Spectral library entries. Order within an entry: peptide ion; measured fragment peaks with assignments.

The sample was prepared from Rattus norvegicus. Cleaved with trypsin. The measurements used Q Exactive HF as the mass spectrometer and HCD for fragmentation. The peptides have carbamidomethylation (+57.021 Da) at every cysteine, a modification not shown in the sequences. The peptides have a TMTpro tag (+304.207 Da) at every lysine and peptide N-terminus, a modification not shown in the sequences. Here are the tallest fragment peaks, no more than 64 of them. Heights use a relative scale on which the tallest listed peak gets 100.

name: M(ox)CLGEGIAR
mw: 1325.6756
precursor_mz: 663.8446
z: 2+
mass: [175.1189, 1107.5651, 1106.5619, 631.8457, 416.2611, 1102.5470, 1105.5580, 230.1700, 305.2139, 1101.5479, 589.3189, 573.3331, 715.4093, 451.3196, 505.2936, 209.9960, 158.0923, 904.4507, 875.4396, 376.2510, 656.3353, 229.1294, 233.1801, 406.2617, 548.2816, 1089.5353, 304.0263, 388.2508, 120.0810, 1033.5216, 602.3251, 1084.5225, 989.5376, 434.2569, 388.2870, 661.3654, 418.2979, 718.3872, 958.4768, 618.3785, 847.4287, 552.3096, 323.2250, 187.0712, 246.1558, 580.3140, 463.2291, 244.0927, 612.2806, 580.3610, 232.1766, 276.2161, 1171.6534, 1088.5298, 348.2566, 246.1269, 362.2358, 143.1179, 590.3839, 968.4516, 432.2565, 1135.5537, 405.2775, 985.5189]
rel: [100, 96, 88, 85, 83, 71, 64, 59, 52, 47, 46, 43, 36, 30, 28, 26, 26, 26, 23, 22, 21, 21, 19, 19, 18, 17, 16, 16, 14, 14, 14, 14, 14, 13, 13, 13, 13, 12, 11, 11, 11, 11, 10, 10, 10, 10, 9, 9, 9, 9, 9, 9, 8, 8, 8, 8, 8, 8, 8, 7, 7, 7, 7, 7]
label: ["y1", null, null, "p-CH4SO++", "y4", null, null, null, "cleaved tag", null, null, null, "y7", null, null, null, "y1-NH3", "b6-CH4SO", "y8", null, null, "y2-NH3", null, null, "b2-CH4SO", null, null, null, null, null, "y6", null, null, null, null, "b3-CH4SO", null, "b4-CH4SO", null, null, "b5-CH4SO", null, null, null, "y2", null, null, "GEG internal", "b2", null, null, null, null, null, null, null, null, null, null, "b6", null, null, null, null]
Assignment confidence: 99%

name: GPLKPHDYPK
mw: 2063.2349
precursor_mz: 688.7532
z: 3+
mass: [548.3733, 305.2146, 230.1704, 607.3224, 388.2881, 451.3203, 711.4370, 606.8210, 1060.5762, 362.2361, 677.4111, 502.8416, 572.3734, 544.3788, 175.1192, 589.4000, 849.5569, 826.4640, 1056.5114, 233.1805, 235.1191, 848.5536, 599.2942, 1004.6763, 136.0759, 663.3644, 1198.6951, 488.8443, 350.1461, 1197.6914, 762.4327, 847.5498, 513.2099, 844.5392, 614.3475, 530.3629, 614.3837, 1052.4969, 963.5233, 843.5394, 825.3901, 1754.0077, 643.4469, 248.1940, 483.7287, 444.1515, 905.4580, 1055.5056, 376.2524, 700.4681, 592.3269, 904.4526, 120.0812, 158.0927, 210.7806, 1196.6855, 232.1769, 1193.6774, 1219.6873, 619.8975, 173.1499, 483.2272, 547.3701, 272.1356]
rel: [100, 59, 53, 41, 40, 38, 35, 33, 32, 32, 24, 23, 22, 21, 19, 19, 16, 15, 14, 14, 14, 14, 12, 12, 12, 11, 11, 11, 10, 9, 9, 9, 9, 9, 9, 8, 8, 8, 8, 8, 7, 7, 7, 7, 7, 6, 6, 6, 6, 6, 6, 6, 6, 6, 6, 6, 6, 6, 6, 6, 6, 6, 5, 5]
label: ["y2", "cleaved tag", null, null, null, "y1", "y3", null, "y6", "b1", "b7++", "b4++", "b3", "a3", null, null, null, "y4", null, null, null, null, null, "b4", "imm. Y", null, null, null, "PHD internal", null, null, null, "PHDY internal", null, null, "y2-H2O", null, null, "y5", null, null, null, "PLK internal", null, null, null, null, null, null, null, null, null, null, null, null, null, null, null, null, "b6++", null, null, null, null]
Assignment confidence: 99%

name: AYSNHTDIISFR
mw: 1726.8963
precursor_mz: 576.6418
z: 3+
mass: [175.1193, 376.2520, 635.3887, 451.3205, 740.3912, 305.2147, 230.1706, 136.0760, 750.4163, 539.3158, 120.0812, 207.1131, 851.4633, 158.0927, 519.3108, 368.2291, 626.3480, 522.3045, 409.2198, 323.2253, 392.1932, 348.2570, 305.1611, 416.7175, 712.3967, 404.2831, 388.2883, 201.1237, 233.1806, 235.1081, 418.2990, 330.1664, 550.3896, 217.0822, 229.1187, 608.3371, 547.2672, 580.3632, 190.0978, 322.1877, 590.3478, 304.0235, 511.3211, 722.3807, 283.1403, 376.2881, 529.7473, 562.3174, 538.2607, 239.1143, 159.0920, 525.7542, 235.0828, 252.1096, 618.4161, 632.3939, 354.1410, 485.7596, 232.1773, 459.2890, 562.3524, 733.3885, 997.5648, 661.3867]
rel: [100, 83, 82, 80, 68, 56, 53, 50, 48, 40, 39, 34, 34, 31, 31, 31, 29, 28, 25, 25, 24, 23, 23, 21, 18, 18, 18, 17, 17, 17, 15, 15, 14, 14, 13, 13, 13, 13, 12, 12, 12, 11, 11, 10, 10, 10, 10, 9, 9, 9, 9, 9, 9, 9, 9, 9, 9, 8, 8, 8, 8, 8, 8, 7]
label: ["y1", "b1", "y5", null, "b4", "cleaved tag", null, "imm. Y", "y6", "b2", "imm. F", "SF-CO internal", "y7", "y1-NH3", null, null, "b3", "y4", "y3", null, "y3-NH3", "a1", "y2-NH3", null, "a4", null, null, "IS internal", null, "SF internal", null, "TDI internal", null, "TD internal", "DI internal", "b3-H2O", "b7++", null, null, "y2", null, null, "a2", "b4-H2O", null, null, null, null, "b7-H2O++", "HT internal", null, null, null, "NH internal", null, null, "HTD internal", "y8-H2O++", null, null, null, "y6-NH3", null, null]
Assignment confidence: 99%

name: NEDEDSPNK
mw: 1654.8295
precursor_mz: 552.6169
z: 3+
mass: [565.3624, 451.3194, 663.3263, 305.2139, 419.2567, 548.2989, 388.2873, 907.3954, 662.4150, 331.7110, 230.1700, 548.3354, 245.0765, 227.0660, 167.0815, 520.3048, 792.3692, 291.6453, 210.0005, 212.1027, 323.1976, 157.0971, 185.0920, 184.1079, 461.3032, 391.2617, 233.1800, 304.0297, 199.0711, 213.0866, 576.3300, 764.3735, 333.1635, 217.0818, 181.0608, 564.3594, 420.2407, 976.4175, 210.0401, 322.2403, 175.1189, 646.2987, 662.3226, 330.1931, 185.0556, 210.0448, 157.0607, 209.9926, 548.3724, 229.1402, 749.4449, 210.0356, 230.1135, 254.1132, 209.0556, 203.0661, 450.3160, 994.4248, 232.1766, 645.3149, 547.3522, 966.4318, 175.0711, 296.0872]
rel: [100, 84, 77, 51, 51, 48, 42, 40, 40, 28, 26, 24, 19, 18, 17, 17, 16, 14, 13, 13, 12, 12, 10, 9, 9, 9, 8, 8, 8, 8, 8, 7, 7, 7, 7, 6, 6, 6, 6, 6, 5, 5, 5, 5, 5, 5, 5, 5, 5, 4, 4, 4, 4, 4, 4, 4, 4, 4, 4, 4, 4, 4, 4, 4]
label: ["y2", "y1", "b3", "cleaved tag", "b1", "b2", null, "b5", "y3", "y3++", null, "y2-NH3", "ED internal", "ED-H2O internal", "SP-H2O internal", "a2", "b4", null, null, "PN internal", "y3-NH3++", "SP-CO internal", "SP internal", "PN-CO internal", null, "a1", null, null, null, null, null, "a4", null, "ED-CO internal", null, null, null, "b6-H2O", null, null, null, "b3-NH3", null, null, "DS-H2O internal", null, null, null, null, null, "y4", null, null, null, null, "DS internal", null, "b6", null, "b3-H2O", "y2-H2O", "a6", "DS-CO internal", null]
Assignment confidence: 99%

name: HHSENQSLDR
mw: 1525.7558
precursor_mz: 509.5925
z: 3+
mass: [175.1191, 442.2734, 414.2785, 211.5720, 304.0223, 324.1935, 305.2144, 211.5652, 442.8862, 668.3101, 158.0923, 464.8722, 230.1703, 732.3632, 948.4352, 322.2411, 453.8871, 489.8784, 433.8816, 492.3362, 333.6856, 477.8067, 323.2253, 444.8819, 473.8770, 226.0822, 276.1723, 225.0983, 288.2009, 451.8906, 211.6044, 455.2282, 304.0327, 348.2569, 211.6001, 471.8694, 233.1809, 1526.6233, 1085.4951, 423.8783, 480.8735, 755.3580, 482.8824, 479.8759, 503.8559, 545.9171, 157.1086, 436.8741, 180.6526, 228.0691, 290.1694, 353.2629, 601.2924, 449.3318, 257.6218, 195.2344, 864.3852, 533.5773, 332.5371, 713.5455, 375.2053, 219.1621, 156.0769, 273.1189]
rel: [100, 76, 53, 51, 27, 22, 21, 19, 19, 18, 17, 17, 17, 17, 17, 16, 14, 14, 13, 13, 13, 13, 13, 12, 12, 12, 12, 12, 11, 11, 11, 11, 11, 10, 10, 10, 9, 8, 8, 8, 8, 8, 8, 7, 7, 7, 7, 7, 7, 7, 7, 7, 7, 7, 7, 7, 7, 7, 7, 7, 7, 7, 7, 7]
label: ["y1", "b1", "a1", null, null, null, "cleaved tag", null, null, "b9-NH3++", "y1-NH3", null, null, "y6", "y8", null, null, null, null, null, "b3++", null, null, null, null, null, null, null, null, null, null, "b5++", null, null, null, null, null, null, "y9", null, null, null, null, null, null, null, "y1-H2O", null, null, null, "b2++", null, "y5-NH3", null, null, null, null, null, null, null, null, null, null, "y2-NH3"]
Assignment confidence: 99%